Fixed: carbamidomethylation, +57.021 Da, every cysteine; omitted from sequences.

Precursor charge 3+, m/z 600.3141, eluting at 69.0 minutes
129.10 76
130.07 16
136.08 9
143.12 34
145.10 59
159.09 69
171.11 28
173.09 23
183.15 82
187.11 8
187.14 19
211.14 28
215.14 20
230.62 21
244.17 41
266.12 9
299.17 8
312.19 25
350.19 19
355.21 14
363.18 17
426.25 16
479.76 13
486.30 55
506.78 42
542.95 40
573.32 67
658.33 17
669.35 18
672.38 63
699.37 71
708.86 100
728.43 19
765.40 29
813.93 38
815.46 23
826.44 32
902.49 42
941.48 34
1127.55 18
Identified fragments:
| m/z | ion |
|---|---|
| 129.10 | y1-H2O |
| 159.09 | imm. W |
| 573.32 | b6 |
| 672.38 | b7 |
| 941.48 | y9 |
| 826.44 | y8 |
| 230.62 | b5(2+) |
| 1127.55 | y10 |
| 363.18 | b4 |
| 426.25 | y4 |
| 355.21 | y3 |
| 266.12 | b3 |
Peptide candidates:
* HGAPPLVWDGTLEAHAK [secure]
Monoisotopic mass: 1797.9162 Da
Bonds covered: 9 of 16
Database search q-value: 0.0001
From protein: SCP domain-containing protein (NEMVEDRAFT_v1g207413, A7S661)
Position in protein: 42-58
Species: Nematostella vectensis

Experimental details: The sample originates from Nematostella vectensis. Proteolytic enzyme: trypsin. Run on Q Exactive, fragmented with HCD.